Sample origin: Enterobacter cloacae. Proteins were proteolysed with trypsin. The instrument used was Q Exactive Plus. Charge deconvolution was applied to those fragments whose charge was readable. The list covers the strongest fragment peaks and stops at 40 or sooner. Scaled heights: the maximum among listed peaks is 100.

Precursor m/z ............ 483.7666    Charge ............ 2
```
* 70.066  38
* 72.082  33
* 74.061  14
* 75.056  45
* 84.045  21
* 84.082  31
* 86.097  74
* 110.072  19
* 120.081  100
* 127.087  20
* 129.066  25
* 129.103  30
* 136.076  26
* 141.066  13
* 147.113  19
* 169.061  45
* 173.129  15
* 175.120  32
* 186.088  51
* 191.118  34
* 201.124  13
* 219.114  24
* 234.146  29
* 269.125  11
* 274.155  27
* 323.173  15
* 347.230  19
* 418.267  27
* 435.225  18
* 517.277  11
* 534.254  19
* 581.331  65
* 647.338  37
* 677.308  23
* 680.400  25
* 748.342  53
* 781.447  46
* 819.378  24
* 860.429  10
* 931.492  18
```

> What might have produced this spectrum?
GQTVYALSK
Confidence: 99%

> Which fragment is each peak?
147.113: y1
234.146: y2
347.230: y3
418.267: y4
581.331: y5
680.400: y6
781.447: y7
186.088: b2
129.103: y1-H2O
201.124: y4-NH3^2
169.061: b2-NH3
269.125: b3-H2O
435.225: int. TVYA
72.082: imm. V
74.061: imm. T
84.045: imm. Q-NH3
84.082: imm. K-NH3
86.097: imm. L/I
136.076: imm. Y